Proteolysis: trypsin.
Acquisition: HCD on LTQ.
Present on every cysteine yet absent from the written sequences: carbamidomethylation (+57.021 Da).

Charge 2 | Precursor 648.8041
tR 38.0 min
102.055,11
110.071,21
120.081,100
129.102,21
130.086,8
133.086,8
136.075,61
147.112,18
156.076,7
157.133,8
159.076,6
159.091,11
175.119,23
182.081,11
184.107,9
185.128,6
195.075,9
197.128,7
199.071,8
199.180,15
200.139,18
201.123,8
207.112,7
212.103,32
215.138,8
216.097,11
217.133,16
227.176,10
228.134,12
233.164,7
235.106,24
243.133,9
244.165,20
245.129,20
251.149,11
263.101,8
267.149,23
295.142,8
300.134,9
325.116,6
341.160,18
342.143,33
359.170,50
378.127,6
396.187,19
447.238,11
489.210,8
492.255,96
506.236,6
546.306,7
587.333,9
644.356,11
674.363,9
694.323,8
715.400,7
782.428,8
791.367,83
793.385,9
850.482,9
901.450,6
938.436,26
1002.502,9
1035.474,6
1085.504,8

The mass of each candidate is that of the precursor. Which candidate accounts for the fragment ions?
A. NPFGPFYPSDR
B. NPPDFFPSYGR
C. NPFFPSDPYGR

C; NPFFPSDPYGR. Ion types: b and y; matched: 5 for A, 3 for B and 9 for C.

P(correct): 99%
Interpreted peaks: 120.081 imm F; 136.075 imm Y; 175.119 y1; 184.107 a2; 195.075 b2-NH3; 212.103 b2; 217.133 internal PF-CO; 245.129 internal PF; 295.142 y5-H2O^2+; 341.160 b3-H2O; 342.143 b3-NH3; 359.170 b3; 396.187 y7^2+; 489.210 b4-NH3; 492.255 y4; 506.236 b4; 791.367 y7; 938.436 y8; 1085.504 y9